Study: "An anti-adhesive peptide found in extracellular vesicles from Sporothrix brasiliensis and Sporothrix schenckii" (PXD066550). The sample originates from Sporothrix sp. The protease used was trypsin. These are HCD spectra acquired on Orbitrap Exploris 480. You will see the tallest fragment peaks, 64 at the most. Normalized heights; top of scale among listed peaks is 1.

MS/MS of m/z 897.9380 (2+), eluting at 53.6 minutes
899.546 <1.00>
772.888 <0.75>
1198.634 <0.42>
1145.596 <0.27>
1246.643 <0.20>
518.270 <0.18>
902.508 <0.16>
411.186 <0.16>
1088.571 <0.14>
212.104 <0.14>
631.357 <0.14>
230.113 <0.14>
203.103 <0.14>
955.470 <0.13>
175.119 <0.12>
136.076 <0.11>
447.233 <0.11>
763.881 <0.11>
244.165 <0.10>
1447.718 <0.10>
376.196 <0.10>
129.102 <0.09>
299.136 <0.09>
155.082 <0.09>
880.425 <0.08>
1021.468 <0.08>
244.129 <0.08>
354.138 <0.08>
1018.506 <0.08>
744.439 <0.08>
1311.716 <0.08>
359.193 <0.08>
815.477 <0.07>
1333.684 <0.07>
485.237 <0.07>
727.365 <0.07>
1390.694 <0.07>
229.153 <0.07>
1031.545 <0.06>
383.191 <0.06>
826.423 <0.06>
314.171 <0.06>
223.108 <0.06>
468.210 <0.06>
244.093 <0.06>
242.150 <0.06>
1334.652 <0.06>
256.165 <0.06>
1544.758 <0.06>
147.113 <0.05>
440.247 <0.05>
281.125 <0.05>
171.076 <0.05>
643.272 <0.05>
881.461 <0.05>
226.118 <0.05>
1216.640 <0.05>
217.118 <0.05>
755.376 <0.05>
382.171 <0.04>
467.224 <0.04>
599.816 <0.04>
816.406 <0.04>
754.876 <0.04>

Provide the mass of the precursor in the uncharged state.
From (m/z − 1.00728) × 2 we get 1793.861 Da.

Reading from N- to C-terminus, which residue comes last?
R (arginine).

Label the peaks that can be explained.
y1 +R at 175.12 | y4 +GGS at 376.20 | y5 +A at 447.23 | y6 +A at 518.27 | y7 +L at 631.36 | y8 +L at 744.44 | y9 +A at 815.48 | y10 +S at 902.51 | y11 +E at 1031.55 | y12 +G at 1088.57 | y13 +G at 1145.60 | y14 +T at 1246.64 | y15 +S at 1333.68 | y16 +G at 1390.69 | y17 +G at 1447.72 | y18 +P at 1544.76 | y18++ at 772.89 | y19++ +S at 816.41 | y18-H2O++ at 763.88 | a2 at 223.11 | internal-PG at 155.08 | internal-PGG at 212.10 | internal-GGE at 244.09 | internal-LAA at 256.17 | internal-SPGG at 299.14 | immonium Y at 136.08

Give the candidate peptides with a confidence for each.
YSPGGSTGGESALLAAGGSR (secure)

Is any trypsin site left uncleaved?
Zero.

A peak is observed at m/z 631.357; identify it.
m/z 631.357 is assigned as y7, that is, the last 7 residues (LAAGGSR), charge 1+.

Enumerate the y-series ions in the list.
y1, y4, y5, y6, y7, y8, y9, y10, y11, y12, y13, y14, y15, y16, y17, y18 and y19.